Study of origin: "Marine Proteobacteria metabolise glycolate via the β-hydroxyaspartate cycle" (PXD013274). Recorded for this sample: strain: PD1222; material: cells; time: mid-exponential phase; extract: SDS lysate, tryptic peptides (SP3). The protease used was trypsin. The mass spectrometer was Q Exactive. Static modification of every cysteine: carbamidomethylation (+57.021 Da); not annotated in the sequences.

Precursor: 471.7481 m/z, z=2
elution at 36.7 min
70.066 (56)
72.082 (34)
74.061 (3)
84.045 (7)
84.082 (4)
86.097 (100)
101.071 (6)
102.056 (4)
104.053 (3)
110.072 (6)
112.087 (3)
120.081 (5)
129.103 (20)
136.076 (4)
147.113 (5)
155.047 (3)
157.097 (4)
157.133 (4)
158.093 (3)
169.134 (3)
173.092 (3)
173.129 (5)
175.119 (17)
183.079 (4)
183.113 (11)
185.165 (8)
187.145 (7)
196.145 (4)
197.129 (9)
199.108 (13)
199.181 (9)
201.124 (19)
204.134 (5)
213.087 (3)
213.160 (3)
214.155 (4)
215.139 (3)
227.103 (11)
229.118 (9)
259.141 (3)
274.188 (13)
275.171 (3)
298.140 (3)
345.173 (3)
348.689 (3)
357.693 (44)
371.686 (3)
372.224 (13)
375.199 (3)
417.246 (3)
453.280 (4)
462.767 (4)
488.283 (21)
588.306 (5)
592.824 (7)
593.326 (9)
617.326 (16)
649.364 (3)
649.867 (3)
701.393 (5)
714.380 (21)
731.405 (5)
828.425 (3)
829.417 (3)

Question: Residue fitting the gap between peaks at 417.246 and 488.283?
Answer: Difference 71.037, in line with alanine (A) (residue mass 71.037).

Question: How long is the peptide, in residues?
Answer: A total of 8 residues.

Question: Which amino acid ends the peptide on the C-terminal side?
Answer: Arginine (R).

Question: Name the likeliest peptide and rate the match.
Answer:
1. LDPEALER (prob. 0.99)

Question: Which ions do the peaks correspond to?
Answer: 70.066 imm. P | 84.045 imm. E-H2O | 86.097 imm. L/I | 102.056 imm. E | 112.087 imm. R-NH3 | 158.093 y1-NH3 | 175.119 y1 | 199.108 int. PE-CO | 201.124 a2 | 213.087 int. DP | 227.103 int. PE | 229.118 b2 | 298.140 int. PEA | 348.689 y6-H2O²⁺ | 357.693 y6²⁺ | 417.246 y3 | 488.283 y4 | 617.326 y5 | 714.380 y6

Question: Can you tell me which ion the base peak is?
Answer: m/z 86.097 = imm. L/I; the immonium ion of leucine or isoleucine.

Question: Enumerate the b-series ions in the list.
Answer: b2.

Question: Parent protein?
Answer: Transcriptional regulator, GntR family (Pden_1722, A1B2S5), residues 29 to 36.